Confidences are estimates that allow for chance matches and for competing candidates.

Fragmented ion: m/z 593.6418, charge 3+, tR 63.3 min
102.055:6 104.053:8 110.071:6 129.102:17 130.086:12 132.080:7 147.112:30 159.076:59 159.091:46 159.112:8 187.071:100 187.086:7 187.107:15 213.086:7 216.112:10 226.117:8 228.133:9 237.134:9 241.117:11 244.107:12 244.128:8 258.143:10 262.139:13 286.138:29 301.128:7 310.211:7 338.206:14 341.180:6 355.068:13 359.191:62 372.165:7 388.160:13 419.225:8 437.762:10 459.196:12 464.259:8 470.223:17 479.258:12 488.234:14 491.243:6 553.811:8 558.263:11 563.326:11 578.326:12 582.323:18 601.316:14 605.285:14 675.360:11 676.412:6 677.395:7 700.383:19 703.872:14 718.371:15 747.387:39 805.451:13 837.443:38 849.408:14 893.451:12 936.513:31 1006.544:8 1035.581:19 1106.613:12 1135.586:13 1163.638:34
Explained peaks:
187.071	b(2)
359.191	y(3)
159.076	a(2)
159.091	imm(W)
747.387	y(14)(2+)
837.443	y(7)
1163.638	y(11)
936.513	y(8)
147.112	y(1)
286.138	b(3)
1035.581	y(9)
700.383	y(6)
582.323	y(11)(2+)
129.102	y(1)-H2O
470.223	y(4)-H2O
187.107	internal-VS
601.316	y(5)
488.234	y(4)
703.872	y(13)(2+)
262.139	y(2)
388.160	internal-SGWG
1106.613	y(10)
244.107	internal-GW
130.086	y(1)-NH3
479.258	internal-HVIE
675.360	y(12)(2+)
216.112	internal-GW-CO
258.143	a(3)
237.134	internal-VH
228.133	internal-GAV
244.128	y(2)-H2O
553.811	y(10)(2+)
419.225	y(7)(2+)
159.112	internal-VS-CO
213.086	internal-PD
301.128	internal-GWG
372.165	internal-GWGA
341.180	y(3)-H2O
110.071	imm(H)
102.055	imm(E)
Peptide call: DAVSGWGAVVHVIEPDK
Conf.: 99%
PTMs: none; Calculated monoisotopic mass: 1777.8999 Da; Share of listed intensity explained: 77%; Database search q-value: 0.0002; Source protein: Proteasome subunit beta (LOC116295665, A0A6P8HVM2); Stretches of unproven order: D1-A2

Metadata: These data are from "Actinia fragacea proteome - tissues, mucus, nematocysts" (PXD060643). The sample was obtained from Actinia fragacea. Sample conditions: extract: SDT buffer protein extract, trypsin digest. Digestion: trypsin. Instrument used: Q Exactive HF.